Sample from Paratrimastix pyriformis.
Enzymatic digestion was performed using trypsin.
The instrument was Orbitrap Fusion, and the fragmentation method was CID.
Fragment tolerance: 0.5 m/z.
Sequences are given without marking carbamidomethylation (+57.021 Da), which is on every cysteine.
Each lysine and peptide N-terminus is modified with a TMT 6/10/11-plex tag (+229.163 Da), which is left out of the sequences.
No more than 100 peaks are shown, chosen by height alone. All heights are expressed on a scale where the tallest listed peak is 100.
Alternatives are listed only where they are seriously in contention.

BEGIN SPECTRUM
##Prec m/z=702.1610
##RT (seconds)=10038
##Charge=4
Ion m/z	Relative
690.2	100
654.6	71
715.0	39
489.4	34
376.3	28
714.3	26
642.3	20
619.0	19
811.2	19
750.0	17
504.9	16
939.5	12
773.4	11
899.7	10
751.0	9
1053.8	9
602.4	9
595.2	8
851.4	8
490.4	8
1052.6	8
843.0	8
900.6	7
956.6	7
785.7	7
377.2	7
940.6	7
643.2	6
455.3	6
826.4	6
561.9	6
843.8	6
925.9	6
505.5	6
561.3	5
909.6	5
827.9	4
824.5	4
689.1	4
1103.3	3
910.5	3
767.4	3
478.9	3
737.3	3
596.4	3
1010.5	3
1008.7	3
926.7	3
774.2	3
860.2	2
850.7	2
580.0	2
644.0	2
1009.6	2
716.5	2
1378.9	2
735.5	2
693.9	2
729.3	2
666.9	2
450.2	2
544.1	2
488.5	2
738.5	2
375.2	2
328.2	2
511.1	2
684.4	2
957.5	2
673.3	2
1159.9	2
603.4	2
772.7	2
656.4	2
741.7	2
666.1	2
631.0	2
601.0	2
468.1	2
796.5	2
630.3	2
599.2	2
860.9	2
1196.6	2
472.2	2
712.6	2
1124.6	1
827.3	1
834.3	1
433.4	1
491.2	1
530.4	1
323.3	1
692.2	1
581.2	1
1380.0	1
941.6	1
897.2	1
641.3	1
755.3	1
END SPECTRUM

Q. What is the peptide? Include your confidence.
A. AELVPGLVLDAAPATAMGPEAILK, probability 99%

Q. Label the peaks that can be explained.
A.
376.3  y1
377.2  y1 M+1
478.9  y7^2
489.4  y2
490.4  y2 M+1
504.9  b8^2
602.4  y3
603.4  y3 M+1
619.0  b10^2
642.3  b4
643.2  b4 M+1
654.6  b11^2
690.2  b12^2
714.3  y12^2
750.0  y13^2
774.2  b14^2
824.5  b15^2
843.0  y15^2
860.2  b16^2
899.7  y6 or y16^2
909.6  b7
910.5  b7 M+1
956.6  y7
957.5  y7 M+1
1008.7  b8
1378.9  b12
1380.0  b12 M+1

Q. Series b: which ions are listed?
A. b4, b7, b8, b10, b11, b12, b14, b15 and b16.

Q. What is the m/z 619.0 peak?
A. The peak at m/z 619.0 belongs to b10^2, i.e. the first 10 residues (AELVPGLVLD), charge 2+.